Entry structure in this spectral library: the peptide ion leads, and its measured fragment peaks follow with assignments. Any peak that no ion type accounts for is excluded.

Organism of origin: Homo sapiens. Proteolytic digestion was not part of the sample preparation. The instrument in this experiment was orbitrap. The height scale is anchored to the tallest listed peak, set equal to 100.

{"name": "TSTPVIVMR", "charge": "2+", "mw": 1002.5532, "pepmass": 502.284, "mz": [714.4306, 797.4706, 518.3128, 74.0609, 617.3810, 815.4821, 171.0767, 405.2289, 169.1339, 197.1289, 189.0872, 70.0640, 272.1241, 161.0923, 72.0818, 175.1194, 306.1598, 697.4099, 310.2123, 181.0976, 86.0973, 171.1122, 199.1070, 409.2806, 289.1309], "intensity": [100, 30, 29, 21, 17, 14, 10, 9, 8, 7, 6, 6, 6, 6, 4, 4, 3, 2, 2, 2, 2, 2, 2, 1, 1], "label": ["y6", "y7-H2O", "y4", "a1", "y5", "y7", "b2-H2O", "y3", "internal-PV-CO", "internal-PV", "b2", "Imm-P", "b3-H2O", "a2", "Imm-V", "y1", "y2", "y6-NH3", "internal-PVI", "internal-TP-H2O", "Imm-L/I", "internal-TP-CO", "internal-TP", "internal-PVIV", "y2-NH3"]}
Reliability: 99%

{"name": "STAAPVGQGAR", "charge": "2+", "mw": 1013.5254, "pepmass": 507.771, "mz": [684.3771, 242.1135, 260.1248, 755.4174, 1014.5421, 826.4547, 488.2588, 171.0766, 587.3286, 189.0873, 161.0925, 331.1622, 175.1196, 143.0819, 667.3572, 169.1339, 303.1697, 313.1511, 197.1288, 72.0815, 173.0929, 169.0980], "intensity": [100, 25, 16, 13, 13, 13, 10, 9, 6, 6, 4, 4, 4, 4, 3, 3, 3, 2, 2, 1, 1, 1], "label": ["y7", "b3-H2O", "b3", "y8", "parent", "y9", "y5", "b2-H2O", "y6", "b2", "a2", "b4", "y1", "internal-AA", "y7-NH3", "internal-PV-CO", "a4", "b4-H2O", "internal-PV", "Imm-V", "internal-TA", "internal-AP"]}
Reliability: 99%

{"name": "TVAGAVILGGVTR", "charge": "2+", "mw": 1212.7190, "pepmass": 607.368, "mz": [1013.6105, 173.1288, 715.4475, 942.5729, 201.1236, 814.5165, 489.2786, 602.3632, 382.2081, 481.2755, 885.5531, 86.0971, 200.1035, 175.1195, 299.1722, 272.1609, 400.2181, 432.2576, 101.0715, 311.1708, 499.2853, 329.1824, 612.3762, 183.1128, 254.1494, 372.2238, 171.1130, 594.3614, 259.1406, 129.0664, 341.2198, 585.3365], "intensity": [100, 80, 64, 44, 38, 38, 36, 34, 15, 10, 9, 8, 7, 7, 6, 6, 5, 4, 4, 4, 4, 3, 3, 3, 3, 2, 2, 1, 1, 1, 1, 1], "label": ["y11", "a2", "y7", "y10", "b2", "y8", "y5", "y6", "b5-H2O", "b6-H2O", "y9", "Imm-L/I", "internal-AGA", "y1", "internal-VAGA", "b3", "b5", "y4", "internal-AG-CO", "b4-H2O", "b6", "b4", "b7", "b2-H2O", "b3-H2O", "a5", "internal-VA", "b7-H2O", "y2-NH3", "internal-AG", "internal-GAVI", "y6-NH3"]}
Reliability: 99%